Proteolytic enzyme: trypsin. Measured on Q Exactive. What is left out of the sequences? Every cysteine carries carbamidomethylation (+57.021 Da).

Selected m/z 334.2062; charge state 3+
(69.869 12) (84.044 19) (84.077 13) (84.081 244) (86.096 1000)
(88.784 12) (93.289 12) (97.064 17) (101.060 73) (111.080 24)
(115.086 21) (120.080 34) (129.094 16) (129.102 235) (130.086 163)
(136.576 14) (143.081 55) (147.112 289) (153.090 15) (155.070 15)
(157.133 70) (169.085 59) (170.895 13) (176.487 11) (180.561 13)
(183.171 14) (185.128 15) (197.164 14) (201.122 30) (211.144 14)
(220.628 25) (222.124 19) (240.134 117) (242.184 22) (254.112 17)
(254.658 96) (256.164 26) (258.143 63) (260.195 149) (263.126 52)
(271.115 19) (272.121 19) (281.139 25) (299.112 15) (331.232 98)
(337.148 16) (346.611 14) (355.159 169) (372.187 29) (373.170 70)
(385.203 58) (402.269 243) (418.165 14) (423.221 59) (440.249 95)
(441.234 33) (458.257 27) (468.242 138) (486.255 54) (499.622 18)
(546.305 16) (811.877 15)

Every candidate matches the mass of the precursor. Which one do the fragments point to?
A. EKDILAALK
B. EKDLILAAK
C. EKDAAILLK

Selected: A, EKDILAALK. How many b and y ions does each candidate match? 7 for A, 5 for B and 4 for C.

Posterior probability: 99%
Fragment ions:
* 84.04 = immonium E-H2O
* 84.08 = immonium K-NH3
* 86.10 = immonium L/I
* 115.09 = int AA-CO
* 129.10 = y1-H2O
* 130.09 = y1-NH3
* 143.08 = int AA
* 147.11 = y1
* 157.13 = int LA-CO
* 185.13 = int LA
* 240.13 = b2-H2O
* 242.18 = y2-H2O
* 256.16 = int LAA
* 258.14 = b2
* 260.20 = y2
* 331.23 = y3
* 355.16 = b3-H2O
* 373.17 = b3
* 402.27 = y4
* 458.26 = a4
* 468.24 = b4-H2O
* 486.26 = b4